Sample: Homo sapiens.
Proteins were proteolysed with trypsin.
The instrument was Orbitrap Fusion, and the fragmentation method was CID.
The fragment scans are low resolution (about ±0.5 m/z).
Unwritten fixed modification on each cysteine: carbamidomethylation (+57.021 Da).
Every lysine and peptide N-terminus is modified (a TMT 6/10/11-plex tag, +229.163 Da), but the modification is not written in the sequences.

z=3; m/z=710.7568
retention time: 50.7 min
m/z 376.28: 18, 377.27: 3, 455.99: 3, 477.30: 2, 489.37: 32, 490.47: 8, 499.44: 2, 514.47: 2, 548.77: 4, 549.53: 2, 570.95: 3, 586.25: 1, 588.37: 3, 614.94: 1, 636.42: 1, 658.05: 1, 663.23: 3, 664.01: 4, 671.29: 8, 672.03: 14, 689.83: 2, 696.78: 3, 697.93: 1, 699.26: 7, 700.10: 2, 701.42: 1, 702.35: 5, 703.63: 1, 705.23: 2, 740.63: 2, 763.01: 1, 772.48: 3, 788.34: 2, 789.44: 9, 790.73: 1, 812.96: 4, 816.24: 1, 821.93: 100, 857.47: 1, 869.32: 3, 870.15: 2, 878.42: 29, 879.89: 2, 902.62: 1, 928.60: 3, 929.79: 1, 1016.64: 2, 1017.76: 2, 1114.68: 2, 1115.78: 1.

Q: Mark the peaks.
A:
y1 +K	376.28
y2 +L	489.37
y3 +V	588.37
y4 +N	702.35
y5 +S	789.44
y7 +NL	1016.64
b4	699.26
b7 +GTA	928.60
b9 +SV	1114.68
b11(2+) +NL	671.29
b14(2+) +SNV	821.93
b15(2+) +L	878.42
b9-H2O(2+)	548.77
y1 M+1	377.27
y2 M+1	490.47
b4 M+1	700.10
b7 M+1	929.79
y7 M+1	1017.76

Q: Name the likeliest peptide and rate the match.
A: NELLGTASVNLSNVLK, probability 99%

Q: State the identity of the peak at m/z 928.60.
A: m/z: 928.60 | Ion: b7 | Description: the first 7 residues (NELLGTA), charge 1+

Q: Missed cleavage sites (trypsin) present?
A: None present.

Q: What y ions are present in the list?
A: y1, y2, y3, y4, y5 and y7.

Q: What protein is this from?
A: NEDD4-like E3 ubiquitin-protein ligase WWP2 (WWP2, O00308), residues 93 to 108.